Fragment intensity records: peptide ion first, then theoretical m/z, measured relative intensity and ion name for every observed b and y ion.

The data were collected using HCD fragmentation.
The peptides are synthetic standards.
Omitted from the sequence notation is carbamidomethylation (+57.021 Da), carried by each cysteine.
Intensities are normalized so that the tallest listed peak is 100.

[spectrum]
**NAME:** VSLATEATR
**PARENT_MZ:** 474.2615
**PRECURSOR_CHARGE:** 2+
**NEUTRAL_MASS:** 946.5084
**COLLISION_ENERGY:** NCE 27
175.12 | 4 y1
187.11 | 36 b2
276.17 | 10 y2
289.15 | 4 y5++
300.19 | 11 b3
347.20 | 11 y3
371.23 | 4 b4
381.21 | 5 y7++
424.73 | 1 y8++
476.25 | 18 y4
577.29 | 82 y5
648.33 | 100 y6
761.42 | 69 y7
848.45 | 55 y8

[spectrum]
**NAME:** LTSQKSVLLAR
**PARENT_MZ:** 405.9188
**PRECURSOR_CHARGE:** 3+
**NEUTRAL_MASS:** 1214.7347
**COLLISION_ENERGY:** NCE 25
175.12 | 6 y1
180.12 | 1 y3++
215.14 | 18 b2
236.67 | 4 y4++
246.16 | 12 y2
359.24 | 31 y3
393.76 | 10 y7++
430.23 | 1 b4
457.79 | 4 y8++
472.32 | 37 y4
501.31 | 86 y9++
521.32 | 2 b10++
551.83 | 100 y10++
558.32 | 2 b5
571.39 | 12 y5
645.36 | 6 b6
658.42 | 36 y6
744.43 | 7 b7
786.52 | 20 y7
857.51 | 2 b8
914.58 | 2 y8

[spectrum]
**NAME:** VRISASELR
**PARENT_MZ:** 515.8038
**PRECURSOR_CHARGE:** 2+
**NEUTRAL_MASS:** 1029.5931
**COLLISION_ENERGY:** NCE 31
175.12 | 30 y1
256.18 | 9 b2
288.20 | 100 y2
417.25 | 1 y3
466.27 | 2 y8++
504.28 | 4 y4
527.33 | 3 b5
575.31 | 6 y5
614.36 | 8 b6
662.35 | 24 y6
743.40 | 98 b7
775.43 | 39 y7
856.49 | 17 b8

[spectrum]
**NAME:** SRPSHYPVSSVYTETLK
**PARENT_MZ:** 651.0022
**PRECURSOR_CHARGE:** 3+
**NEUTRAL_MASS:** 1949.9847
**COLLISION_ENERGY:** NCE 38
147.11 | 25 y1
244.14 | 10 b2
260.20 | 13 y2
283.15 | 40 b5++
361.24 | 15 y3
364.68 | 26 b6++
413.20 | 12 b7++
428.23 | 11 b4
462.74 | 7 b8++
490.29 | 9 y4
549.77 | 2 b10++
565.28 | 100 b5
591.33 | 15 y5
728.35 | 60 b6
754.40 | 21 y6
853.47 | 7 y7
924.47 | 9 b8
940.50 | 9 y8
1027.53 | 32 y9
1126.60 | 10 y10
1223.65 | 9 y11

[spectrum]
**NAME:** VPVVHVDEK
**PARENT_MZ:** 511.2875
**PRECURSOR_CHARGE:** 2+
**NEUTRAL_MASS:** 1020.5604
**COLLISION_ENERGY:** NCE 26
147.11 | 7 y1
197.13 | 15 b2
276.16 | 20 y2
296.20 | 8 b3
391.18 | 3 y3
395.27 | 3 b4
413.23 | 4 y7++
461.75 | 100 y8++
490.25 | 4 y4
532.32 | 4 b5
627.31 | 12 y5
726.38 | 17 y6
746.42 | 16 b7
825.45 | 20 y7
922.50 | 12 y8

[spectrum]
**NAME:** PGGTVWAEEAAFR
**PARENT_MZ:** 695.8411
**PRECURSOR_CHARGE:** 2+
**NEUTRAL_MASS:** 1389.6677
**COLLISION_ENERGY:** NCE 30
155.08 | 11 b2
175.12 | 9 y1
212.10 | 21 b3
313.15 | 36 b4
322.19 | 3 y2
393.22 | 5 y3
412.22 | 22 b5
464.26 | 11 y4
593.30 | 14 y5
598.30 | 9 b6
669.34 | 4 b7
722.35 | 26 y6
793.38 | 61 y7
798.38 | 1 b8
927.42 | 1 b9
979.46 | 100 y8
1078.53 | 24 y9
1179.58 | 5 y10
1236.60 | 10 y11
1293.62 | 19 y12

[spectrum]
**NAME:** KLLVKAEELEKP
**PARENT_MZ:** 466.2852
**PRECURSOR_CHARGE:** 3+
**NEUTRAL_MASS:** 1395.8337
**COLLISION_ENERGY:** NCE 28
116.07 | 100 y1
242.19 | 6 b2
244.17 | 11 y2
355.27 | 5 b3
373.21 | 6 y3
391.76 | 2 b7++
454.34 | 11 b4
456.28 | 2 b8++
472.26 | 10 y8++
486.29 | 5 y4
512.82 | 3 b9++
521.79 | 11 y9++
577.34 | 6 b10++
578.33 | 32 y10++
582.43 | 3 b5
615.33 | 6 y5
634.88 | 27 y11++
641.39 | 18 b11++
653.47 | 2 b6
744.38 | 5 y6
815.41 | 5 y7
911.56 | 3 b8
943.51 | 5 y8
1024.64 | 5 b9
1153.68 | 15 b10

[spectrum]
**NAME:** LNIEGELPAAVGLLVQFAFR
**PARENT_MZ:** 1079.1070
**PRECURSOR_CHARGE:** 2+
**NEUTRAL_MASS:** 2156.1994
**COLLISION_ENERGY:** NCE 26
175.12 | 2 y1
228.13 | 8 b2
322.19 | 2 y2
341.22 | 3 b3
393.22 | 3 y3
470.26 | 7 b4
540.29 | 8 y4
656.33 | 17 b6
668.35 | 11 y5
694.91 | 3 y13++
767.42 | 8 y6
769.41 | 29 b7
880.50 | 10 y7
965.54 | 4 y18++
993.59 | 2 y8
1008.54 | 3 b10
1050.61 | 34 y9
1107.60 | 9 b11
1149.68 | 14 y10
1220.71 | 8 y11
1388.80 | 100 y13
1390.79 | 2 b14
1501.89 | 9 y14
1687.95 | 3 y16

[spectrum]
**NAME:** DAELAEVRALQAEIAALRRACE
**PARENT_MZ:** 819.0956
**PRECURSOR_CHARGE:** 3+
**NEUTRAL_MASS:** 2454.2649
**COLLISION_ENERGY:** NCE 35
187.07 | 50 b2
316.11 | 100 b3
429.20 | 17 b4
530.29 | 67 y9++
786.42 | 17 y14++